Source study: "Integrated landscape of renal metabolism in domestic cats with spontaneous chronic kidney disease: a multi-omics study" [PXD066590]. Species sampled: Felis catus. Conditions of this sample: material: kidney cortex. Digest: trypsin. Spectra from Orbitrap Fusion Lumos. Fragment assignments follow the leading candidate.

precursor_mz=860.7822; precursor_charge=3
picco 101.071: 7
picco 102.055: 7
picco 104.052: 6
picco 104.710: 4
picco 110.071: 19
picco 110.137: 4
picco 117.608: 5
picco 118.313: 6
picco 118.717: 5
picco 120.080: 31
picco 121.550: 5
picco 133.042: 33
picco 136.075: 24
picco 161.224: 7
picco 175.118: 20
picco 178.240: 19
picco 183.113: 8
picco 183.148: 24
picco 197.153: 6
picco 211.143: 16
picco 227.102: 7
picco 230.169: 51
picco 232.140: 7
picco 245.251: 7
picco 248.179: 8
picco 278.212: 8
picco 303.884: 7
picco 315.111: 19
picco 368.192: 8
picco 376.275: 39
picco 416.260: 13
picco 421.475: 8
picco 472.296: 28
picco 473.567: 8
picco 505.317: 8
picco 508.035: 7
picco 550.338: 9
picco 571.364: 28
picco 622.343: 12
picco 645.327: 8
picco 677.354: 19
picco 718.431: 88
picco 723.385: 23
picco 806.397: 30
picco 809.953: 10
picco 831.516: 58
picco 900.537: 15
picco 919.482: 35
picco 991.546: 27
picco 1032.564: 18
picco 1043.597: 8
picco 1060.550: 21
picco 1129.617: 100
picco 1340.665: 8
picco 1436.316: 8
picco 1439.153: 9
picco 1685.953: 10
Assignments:
ion	m/z
y10	1129.617
b4	718.431
b5	831.516
whole tag	230.169
y8	919.482
immonium C(cam)	133.042
immonium F	120.080
y7	806.397
b3	571.364
b2	472.296
b6	991.546
internal PI-CO	183.148
y1	175.118
y6	677.354
y9	1032.564
internal PI	211.143
immonium Q	101.071
immonium E	102.055
Candidate: (tmt)-LEVFLC(cam)C(cam)ATQPIIESSTNIR [99%]
Molecular formula: C109[13C]4H187N28[15N]O35S2; Calculated mass: 2579.3290 Da; Precursor error: -1.7 ppm; From protein: Protein XRP2 (RP2, A0ABI7VZ40); Residues: 125-144; Species: Felis catus; Residues the ladder does not order: L1-E2, C7-Q10, S15-I19